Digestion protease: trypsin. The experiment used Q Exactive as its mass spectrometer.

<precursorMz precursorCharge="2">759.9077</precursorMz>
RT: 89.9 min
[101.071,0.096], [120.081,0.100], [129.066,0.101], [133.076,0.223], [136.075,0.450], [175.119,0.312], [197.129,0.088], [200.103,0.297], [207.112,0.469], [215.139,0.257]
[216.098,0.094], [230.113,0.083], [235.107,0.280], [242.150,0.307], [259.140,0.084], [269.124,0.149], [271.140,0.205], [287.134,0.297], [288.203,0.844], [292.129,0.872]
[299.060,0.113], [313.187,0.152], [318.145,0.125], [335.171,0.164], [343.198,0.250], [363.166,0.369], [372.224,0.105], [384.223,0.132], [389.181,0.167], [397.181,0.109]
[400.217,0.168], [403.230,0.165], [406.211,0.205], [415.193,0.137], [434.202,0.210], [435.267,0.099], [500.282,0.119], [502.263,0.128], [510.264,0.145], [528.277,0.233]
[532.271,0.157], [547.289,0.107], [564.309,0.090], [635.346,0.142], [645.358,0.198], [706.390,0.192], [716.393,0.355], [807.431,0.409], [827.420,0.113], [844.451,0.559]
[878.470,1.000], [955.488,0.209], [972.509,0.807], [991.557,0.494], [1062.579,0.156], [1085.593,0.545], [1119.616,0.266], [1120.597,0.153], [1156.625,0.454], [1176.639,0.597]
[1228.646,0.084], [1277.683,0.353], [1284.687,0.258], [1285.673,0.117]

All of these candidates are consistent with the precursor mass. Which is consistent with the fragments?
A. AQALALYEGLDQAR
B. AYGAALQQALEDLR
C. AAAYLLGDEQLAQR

B, that is, AYGAALQQALEDLR. Matching b and y ions: 4 for A, 16 for B and 1 for C.

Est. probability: 90%
Peak assignments:
immonium Q	101.071
int GA	129.066
immonium Y	136.075
y1	175.119
int QA	200.103
a2	207.112
b2	235.107
int LQ	242.150
y2	288.203
b3	292.129
int ALQ	313.187
a4	335.171
b4	363.166
int AALQ	384.223
y3	403.230
a5	406.211
b5	434.202
y4	532.271
b6	547.289
y5	645.358
y6	716.393
y7-NH3	827.420
y7	844.451
y8-NH3	955.488
y8	972.509
y9	1085.593
y10	1156.625
y12	1284.687